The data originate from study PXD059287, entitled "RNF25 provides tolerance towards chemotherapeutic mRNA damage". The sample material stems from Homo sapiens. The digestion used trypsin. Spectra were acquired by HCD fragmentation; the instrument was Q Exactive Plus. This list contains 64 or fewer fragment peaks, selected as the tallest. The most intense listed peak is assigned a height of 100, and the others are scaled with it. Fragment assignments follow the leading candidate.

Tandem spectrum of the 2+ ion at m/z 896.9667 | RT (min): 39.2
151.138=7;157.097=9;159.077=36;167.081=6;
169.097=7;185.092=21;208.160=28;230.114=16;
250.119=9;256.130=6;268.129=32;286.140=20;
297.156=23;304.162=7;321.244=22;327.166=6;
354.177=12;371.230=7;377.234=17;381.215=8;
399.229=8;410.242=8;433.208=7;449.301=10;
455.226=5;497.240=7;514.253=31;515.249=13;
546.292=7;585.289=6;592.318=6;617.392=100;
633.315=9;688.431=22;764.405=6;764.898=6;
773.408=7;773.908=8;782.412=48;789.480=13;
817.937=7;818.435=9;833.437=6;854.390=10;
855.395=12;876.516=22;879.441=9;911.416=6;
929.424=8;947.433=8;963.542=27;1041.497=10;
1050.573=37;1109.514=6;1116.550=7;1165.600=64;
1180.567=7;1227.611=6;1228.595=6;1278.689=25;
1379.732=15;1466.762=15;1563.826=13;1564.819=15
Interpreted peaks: y6 = 617.392 | y12 = 1165.600 | y16(2+) = 782.412 | y11 = 1050.573 | b2 = 159.077 | internal-PST-H2O = 268.129 | internal-PSTLD = 514.253 | y2 = 208.160 | y10 = 963.542 | y13 = 1278.689 | internal-PAQ = 297.156 | y9 = 876.516 | y3 = 321.244 | y7 = 688.431 | internal-PS = 185.092 | internal-PST = 286.140 | b3 = 230.114 | y16 M+1 = 1564.819 | y14 = 1379.732 | y15 = 1466.762 | y16 = 1563.826 | b6 = 515.249 | y8 = 789.480 | y4 = 449.301 | internal-PS-CO = 157.097 | y17(2+) M+1 = 818.435 | internal-PAQL = 410.242 | y16-H2O(2+) M+1 = 773.908 | y17(2+) = 817.937 | y16-H2O(2+) = 773.408 | y1 = 151.138 | b6-H2O = 497.240 | internal-AP = 169.097 | internal-PS-H2O = 167.081 | b4 = 327.166 | internal-APS = 256.130
Candidates:
1. SAAPSTLDSSSTAPAQLGK[+4.0251] - 99%
Monoisotopic mass: 1791.9152 Da
Mass error: +2.0 ppm
Explained intensity: 77%
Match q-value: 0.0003
Residues whose order the peaks leave open: S1-A2, P14-A15